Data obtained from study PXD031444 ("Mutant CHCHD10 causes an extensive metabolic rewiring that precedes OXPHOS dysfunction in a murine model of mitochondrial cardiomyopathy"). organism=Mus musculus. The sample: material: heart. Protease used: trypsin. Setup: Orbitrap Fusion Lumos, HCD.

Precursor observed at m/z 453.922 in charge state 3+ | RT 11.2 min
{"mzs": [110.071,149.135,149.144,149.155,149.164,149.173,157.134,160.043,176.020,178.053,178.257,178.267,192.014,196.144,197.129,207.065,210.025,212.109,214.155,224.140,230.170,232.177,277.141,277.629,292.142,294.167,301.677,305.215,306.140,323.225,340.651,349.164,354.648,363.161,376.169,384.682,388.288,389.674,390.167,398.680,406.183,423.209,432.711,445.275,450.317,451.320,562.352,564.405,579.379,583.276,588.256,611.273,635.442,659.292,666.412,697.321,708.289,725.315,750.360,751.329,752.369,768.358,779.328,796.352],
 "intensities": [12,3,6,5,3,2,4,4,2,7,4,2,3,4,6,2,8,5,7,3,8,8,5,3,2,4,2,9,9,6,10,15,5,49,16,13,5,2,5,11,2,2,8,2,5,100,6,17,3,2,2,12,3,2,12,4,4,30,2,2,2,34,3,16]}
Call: HREMGNAIK(+304.21)
Conf.: 99%
Molecular formula: C51[13C]7H99N17[15N]2O16S | Theoretical neutral mass: 1358.7413 Da | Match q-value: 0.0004 | Protein: Caveolae-associated protein 4 (Cavin4, A2AMM0) | Residues: 58-66
Annotation: 451.320 [y1]; 363.161 [b6(2+)]; 768.358 [a7]; 725.315 [b6]; 564.405 [y2]; 796.352 [b7]; 611.273 [b5]; 110.071 [immonium H]; 398.680 [b7(2+)]; 306.140 [b5(2+)]; 305.215 [whole tag]; 212.109 [b3(2+)]; 390.167 [b7-NH3(2+)]; 354.648 [b6-NH3(2+)]; 277.141 [b2-NH3]; 708.289 [b6-NH3]; 294.167 [b2]; 697.321 [a6]; 779.328 [b7-NH3]; 277.629 [b4(2+)]; 635.442 [y3]; 583.276 [a5]; 423.209 [b3]; 389.674 [b7-H2O(2+)]; 406.183 [b3-NH3]